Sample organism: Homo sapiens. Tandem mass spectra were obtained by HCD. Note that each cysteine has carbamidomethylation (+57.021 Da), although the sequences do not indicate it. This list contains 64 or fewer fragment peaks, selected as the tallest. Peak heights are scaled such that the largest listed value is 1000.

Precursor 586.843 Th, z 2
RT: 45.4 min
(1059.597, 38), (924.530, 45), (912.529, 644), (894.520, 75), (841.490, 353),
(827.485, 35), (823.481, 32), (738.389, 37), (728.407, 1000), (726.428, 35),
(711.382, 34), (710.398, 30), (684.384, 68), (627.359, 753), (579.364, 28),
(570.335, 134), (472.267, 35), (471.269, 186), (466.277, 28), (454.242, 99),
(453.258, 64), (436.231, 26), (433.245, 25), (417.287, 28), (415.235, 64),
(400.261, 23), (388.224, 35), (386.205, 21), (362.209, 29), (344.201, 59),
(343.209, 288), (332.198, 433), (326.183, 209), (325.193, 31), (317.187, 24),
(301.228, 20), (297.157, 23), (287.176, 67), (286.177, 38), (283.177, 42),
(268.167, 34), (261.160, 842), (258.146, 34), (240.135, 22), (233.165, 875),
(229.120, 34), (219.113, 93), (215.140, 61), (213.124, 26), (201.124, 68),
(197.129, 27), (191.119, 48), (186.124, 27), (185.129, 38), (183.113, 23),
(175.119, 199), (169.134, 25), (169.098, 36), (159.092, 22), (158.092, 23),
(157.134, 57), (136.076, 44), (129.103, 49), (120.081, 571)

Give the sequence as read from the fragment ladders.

With m/z 586.843 and charge 2+, the precursor has a neutral mass of 1171.671 Da.

y series (read from the C-terminus; start 19.018, water plus a proton):
y1 175.119: +156.101 = R
y3 343.209: +168.090 = a mass that would fit A + P
y4 471.269: +128.060 = Q
y5 570.335: +99.066 = V
y6 627.359: +57.024 = G
y7 728.407: +101.048 = T
y8 841.490: +113.083 = L/I
y9 912.529: +71.039 = A
y10 1059.597: +147.068 = F
Gap from the last y ion to MH+: 113.08 = L/I

In the b series, reading runs from the N-terminus and begins at a proton (1.007):
b2 261.160: +260.153 = a mass that would fit F + L/I
b3 332.198: +71.038 = A

Putting the steps together: LFALTGVQ[168.090 Da]R. This is not a full sequence. Read L as L or I.

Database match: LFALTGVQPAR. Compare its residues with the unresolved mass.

168.090 = PA (calculated 168.090)
Total: 1171.671 Da calculated, 1171.671 Da from the precursor.

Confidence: firm
Peak annotations: 120.081 is imm(F), 157.134 is internal-AL-CO, 158.092 is y1-NH3+, 169.098 is internal-PA, 175.119 is y1+, 185.129 is internal-AL, 191.119 is internal-FA-CO, 197.129 is internal-LT-H2O, 215.140 is internal-LT, 219.113 is internal-FA, 233.165 is a2+, 240.135 is internal-TGV-H2O, 258.146 is internal-TGV, 261.160 is b2+, 268.167 is internal-ALT-H2O, 286.177 is internal-ALT, 297.157 is internal-QPA, 326.183 is y3-NH3+, 332.198 is b3+, 343.209 is y3+, 386.205 is internal-TGVQ, 433.245 is internal-FALT, 453.258 is y4-H2O+, 454.242 is y4-NH3+, 471.269 is y4+, 570.335 is y5+, 627.359 is y6+, 710.398 is y7-H2O+, 711.382 is y7-NH3+, 728.407 is y7+, 823.481 is y8-H2O+, 841.490 is y8+, 894.520 is y9-H2O+, 912.529 is y9+, 1059.597 is y10+